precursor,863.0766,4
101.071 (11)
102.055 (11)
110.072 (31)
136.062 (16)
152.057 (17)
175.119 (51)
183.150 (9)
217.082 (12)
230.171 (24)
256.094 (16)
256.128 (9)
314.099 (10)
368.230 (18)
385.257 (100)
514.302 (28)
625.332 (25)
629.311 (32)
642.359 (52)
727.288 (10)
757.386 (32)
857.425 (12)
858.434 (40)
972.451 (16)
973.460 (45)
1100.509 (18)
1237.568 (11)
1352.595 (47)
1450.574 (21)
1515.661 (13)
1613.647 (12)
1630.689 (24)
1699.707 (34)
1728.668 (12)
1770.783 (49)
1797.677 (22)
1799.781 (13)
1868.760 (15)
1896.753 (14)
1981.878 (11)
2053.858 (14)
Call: [TMT6plex]-S[Phospho]QSDLDDQHDYDS[Phospho]VAS[Phospho]DEDTDQEPLR
Reliability: 80%
Other candidates: [TMT6plex]-SQS[Phospho]DLDDQHDYDS[Phospho]VAS[Phospho]DEDTDQEPLR 20%
Measured neutral mass: 3448.277 Da
Marked peaks for the leading candidate: 101.071 = imm. Q, 102.055 = imm. E, 110.072 = imm. H, 175.119 = y_1, 217.082 = internal DT, 230.171 = intact tag, 368.230 = y_3-NH3, 385.257 = y_3, 514.302 = y_4, 625.332 = y_5-NH3, 629.311 = b_4-H3PO4, 642.359 = y_5, 727.288 = b_4, 757.386 = y_6, 857.425 = b_6-H3PO4, 858.434 = y_7, 972.451 = b_7-H3PO4, 973.460 = y_8, 1100.509 = b_8-H3PO4, 1237.568 = b_9-H3PO4, 1352.595 = b_10-H3PO4, 1450.574 = b_10, 1515.661 = b_11-H3PO4, 1613.647 = b_11, 1630.689 = b_12-H3PO4, 1728.668 = b_12, 1797.677 = b_13-H3PO4, 1896.753 = b_14-H3PO4

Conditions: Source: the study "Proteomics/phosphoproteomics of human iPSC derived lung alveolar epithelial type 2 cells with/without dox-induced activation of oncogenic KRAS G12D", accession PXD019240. Biological source: Homo sapiens. Sample conditions: strain: iPSC line with NKX2-1 GFP and SFTPC tdTomato reporters; material: iPSC-derived alveolar epithelial type 2 cells; genotype: doxycycline-inducible KRAS G12D in AAVS1; extract: phosphopeptide enrichment; tmt mix: doxycycline vs vehicle. The digestion used trypsin. Measurements were performed with Q Exactive HF-X as the instrument. Fragment peaks have been charge-reduced to 1+ wherever their charge could be determined.